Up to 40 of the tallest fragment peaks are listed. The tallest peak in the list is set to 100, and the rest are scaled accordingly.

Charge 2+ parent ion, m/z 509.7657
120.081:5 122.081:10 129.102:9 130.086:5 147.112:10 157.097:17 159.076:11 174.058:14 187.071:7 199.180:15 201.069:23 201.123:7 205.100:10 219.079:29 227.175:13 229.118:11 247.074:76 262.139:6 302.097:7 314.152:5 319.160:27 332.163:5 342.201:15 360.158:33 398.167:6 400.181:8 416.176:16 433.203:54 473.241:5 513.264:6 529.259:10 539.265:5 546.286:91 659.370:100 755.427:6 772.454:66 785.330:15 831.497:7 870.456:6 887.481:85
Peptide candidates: {"MDILLNGDK": 0.99}
Mods: none
Formula: C43H75N11O15S
Error: +0.4 ppm
Share of listed intensity explained: 83%
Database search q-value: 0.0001
Organism: Staphylococcus aureus
Measured neutral mass: 1017.517 Da
Order not shown by the fragments: none
Fragment annotation: y1-H2O (129.102), y1-NH3 (130.086), y1 (147.112), int. IL-CO (199.180), int. DI-CO (201.123), a2 (219.079), int. IL (227.175), int. DI (229.118), b2 (247.074), y2 (262.139), y3 (319.160), a3 (332.163), int. DIL (342.201), b3 (360.158), int. LNGD (400.181), y4-NH3 (416.176), y4 (433.203), b4 (473.241), y5-NH3 (529.259), y5 (546.286), y6 (659.370), y7-NH3 (755.427), y7 (772.454), y8-NH3 (870.456), y8 (887.481)

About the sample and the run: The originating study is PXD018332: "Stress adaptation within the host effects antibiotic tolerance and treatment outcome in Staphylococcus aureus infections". The sample comes from Staphylococcus aureus. Sample details: extract: insoluble protein fraction, trypsin digest. Protease used: trypsin. The measurements were made on Q Exactive.